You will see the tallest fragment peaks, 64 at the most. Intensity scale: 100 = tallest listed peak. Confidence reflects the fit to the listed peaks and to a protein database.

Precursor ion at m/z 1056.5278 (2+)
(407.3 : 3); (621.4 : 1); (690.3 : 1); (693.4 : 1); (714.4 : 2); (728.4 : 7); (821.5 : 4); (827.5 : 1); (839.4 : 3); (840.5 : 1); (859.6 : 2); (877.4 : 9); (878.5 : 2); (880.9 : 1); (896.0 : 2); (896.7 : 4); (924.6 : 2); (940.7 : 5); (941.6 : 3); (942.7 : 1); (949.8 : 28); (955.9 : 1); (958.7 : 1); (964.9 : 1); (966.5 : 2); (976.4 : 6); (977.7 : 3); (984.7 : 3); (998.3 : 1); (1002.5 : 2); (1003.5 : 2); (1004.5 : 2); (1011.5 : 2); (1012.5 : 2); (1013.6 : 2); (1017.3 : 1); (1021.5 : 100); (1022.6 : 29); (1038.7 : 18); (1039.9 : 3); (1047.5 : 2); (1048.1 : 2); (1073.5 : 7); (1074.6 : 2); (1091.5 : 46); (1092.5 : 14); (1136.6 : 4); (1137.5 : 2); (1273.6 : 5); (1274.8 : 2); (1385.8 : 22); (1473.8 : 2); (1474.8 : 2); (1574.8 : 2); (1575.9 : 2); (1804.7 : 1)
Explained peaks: 924.6 y7, 1021.5 y8, 1136.6 y9, 1273.6 y10, 1473.8 y12, 1574.8 y13, 949.8 y16^2+, 839.4 b8, 976.4 b9, 1091.5 b10, 1003.5 y8-H2O, 728.4 y12-H2O^2+, 940.7 y16-H2O^2+, 821.5 b8-H2O, 1073.5 b10-H2O, 1047.5 p-H2O^2+, 840.5 b8 iso1, 1022.6 y8 iso1, 1074.6 b10-H2O iso1, 1092.5 b10 iso1, 1137.5 y9 iso1, 1274.8 y10 iso1, 1474.8 y12 iso1, 1575.9 y13 iso1
Sequence: VDHSVTSLHDPPLFEEQR[Label:13C(6)]
ID confidence: high, 99%
Formula: C86[13C]6H140N26O31 | Intensity explained: 73% | Bond coverage: 7 of 17 | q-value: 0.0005 | Order not fixed by the main ion series: V1-D2, H3-V5, S7-L8, P12-R18

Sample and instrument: Sample: Mus musculus. Digestion protease: trypsin. MS/MS acquired on LTQ Orbitrap. Expect fragment mass errors of up to 0.5 m/z.